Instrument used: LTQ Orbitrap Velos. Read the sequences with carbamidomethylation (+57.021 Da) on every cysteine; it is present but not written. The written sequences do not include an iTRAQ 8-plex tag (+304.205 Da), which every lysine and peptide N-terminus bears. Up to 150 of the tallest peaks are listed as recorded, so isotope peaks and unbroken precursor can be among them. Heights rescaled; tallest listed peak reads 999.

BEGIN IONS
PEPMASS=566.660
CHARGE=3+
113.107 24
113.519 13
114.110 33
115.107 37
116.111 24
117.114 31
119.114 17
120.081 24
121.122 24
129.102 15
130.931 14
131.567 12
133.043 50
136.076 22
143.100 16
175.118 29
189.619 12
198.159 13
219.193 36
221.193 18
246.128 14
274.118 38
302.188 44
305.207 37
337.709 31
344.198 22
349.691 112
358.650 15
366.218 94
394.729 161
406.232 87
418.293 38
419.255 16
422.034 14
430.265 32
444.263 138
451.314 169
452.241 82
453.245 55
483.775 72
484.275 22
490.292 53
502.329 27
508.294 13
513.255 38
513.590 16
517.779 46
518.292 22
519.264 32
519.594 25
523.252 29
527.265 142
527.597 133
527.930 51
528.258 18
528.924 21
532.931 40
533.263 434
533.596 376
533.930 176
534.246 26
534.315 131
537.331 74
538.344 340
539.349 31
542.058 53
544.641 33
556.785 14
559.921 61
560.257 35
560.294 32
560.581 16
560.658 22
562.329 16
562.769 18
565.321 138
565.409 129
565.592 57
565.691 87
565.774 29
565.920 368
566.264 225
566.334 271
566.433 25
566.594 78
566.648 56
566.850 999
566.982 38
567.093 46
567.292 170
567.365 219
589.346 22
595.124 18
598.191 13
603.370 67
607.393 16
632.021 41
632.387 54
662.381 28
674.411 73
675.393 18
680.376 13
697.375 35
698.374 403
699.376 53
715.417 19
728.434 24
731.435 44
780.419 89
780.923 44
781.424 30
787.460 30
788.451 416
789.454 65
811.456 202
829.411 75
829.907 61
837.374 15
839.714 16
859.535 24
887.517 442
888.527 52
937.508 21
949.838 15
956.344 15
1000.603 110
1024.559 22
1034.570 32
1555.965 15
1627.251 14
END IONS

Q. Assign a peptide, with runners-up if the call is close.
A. NALAGGVLCSK
Match confidence: 99%

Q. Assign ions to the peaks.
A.
887.517 b7
788.451 b6
698.374 y3
538.344 y2
811.456 y4
451.314 y1
349.691 y3^2
1000.603 b8
406.232 y4^2
674.411 b4
603.370 b3
789.454 b6 isotope
490.292 b2
699.376 y3 isotope
888.527 b7 isotope
133.043 imm(C(cam))
731.435 b5
274.118 internal LC
305.207 cleaved tag
115.107 tag reporter
114.110 tag reporter
117.114 tag reporter
539.349 y2 isotope
113.107 tag reporter
121.122 tag reporter
116.111 tag reporter
560.658 p-18^3
1024.559 y7
119.114 tag reporter
419.255 b1
246.128 internal LC-28

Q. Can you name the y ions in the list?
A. y1, y2, y3, y4 and y7.

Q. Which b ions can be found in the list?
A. b1, b2, b3, b4, b5, b6, b7 and b8.